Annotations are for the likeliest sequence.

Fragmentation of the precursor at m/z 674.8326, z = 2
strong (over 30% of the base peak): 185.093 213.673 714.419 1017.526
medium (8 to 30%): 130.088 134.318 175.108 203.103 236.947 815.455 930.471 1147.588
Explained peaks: [(714.419, "y6+"), (815.455, "y7+ +T"), (930.471, "y8+ +D"), (1017.526, "y9+ +S"), (203.103, "b2+ +TT"), (185.093, "b2-H2O+"), (175.108, "a2+")]
Call: TTESDTPTEVIR
ID confidence: strong, 90%
Mods: none
Calculated monoisotopic mass: 1347.6518 Da
Error: -0.8 ppm
Intensity explained: 59%
Cleavages seen: 5 of 11
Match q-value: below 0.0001
Neutral mass: 1347.651 Da
Stretches of unproven order: P7-R12

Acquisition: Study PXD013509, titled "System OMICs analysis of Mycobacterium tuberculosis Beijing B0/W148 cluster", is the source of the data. Organism(s): Mycobacterium tuberculosis. Digestion of the proteins employed trypsin. Instrument used: Q Exactive.